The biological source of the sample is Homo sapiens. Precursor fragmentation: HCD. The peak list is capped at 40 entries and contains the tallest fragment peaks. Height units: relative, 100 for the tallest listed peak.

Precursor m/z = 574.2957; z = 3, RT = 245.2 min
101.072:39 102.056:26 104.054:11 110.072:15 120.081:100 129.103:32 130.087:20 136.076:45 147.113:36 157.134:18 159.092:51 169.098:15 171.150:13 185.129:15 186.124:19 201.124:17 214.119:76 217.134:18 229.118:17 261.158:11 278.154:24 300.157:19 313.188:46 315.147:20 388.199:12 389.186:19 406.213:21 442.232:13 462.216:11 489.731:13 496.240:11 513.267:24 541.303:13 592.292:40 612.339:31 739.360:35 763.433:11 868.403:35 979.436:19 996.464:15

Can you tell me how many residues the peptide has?
Length: 14 residues.

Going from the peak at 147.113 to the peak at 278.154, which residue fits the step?
The gap comes to 131.041. The residue that fits is methionine (M), residue mass 131.040.

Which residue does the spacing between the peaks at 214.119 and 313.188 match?
gap=99.069; residue=valine (V); residue mass=99.068

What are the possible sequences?
VNVVEALQEFWQMK (99%)

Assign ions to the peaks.
101.072 imm. Q | 102.056 imm. E | 104.054 imm. M | 120.081 imm. F | 129.103 y1-H2O | 130.087 y1-NH3 | 147.113 y1 | 157.134 int. AL-CO | 159.092 imm. W | 185.129 int. AL | 186.124 a2 | 201.124 int. VE-CO | 214.119 b2 | 229.118 int. VE | 278.154 y2 | 300.157 int. VEA | 313.188 b3 | 315.147 int. WQ | 388.199 y3-H2O | 389.186 y3-NH3 | 406.213 y3 | 442.232 int. NVVE | 462.216 int. FWQ | 489.731 y7-H2O²⁺ | 541.303 b5 | 592.292 y4 | 612.339 b6 | 739.360 y5 | 868.403 y6 | 979.436 y7-NH3 | 996.464 y7

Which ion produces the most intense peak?
Peak at m/z 120.081, assigned imm. F: the immonium ion of phenylalanine.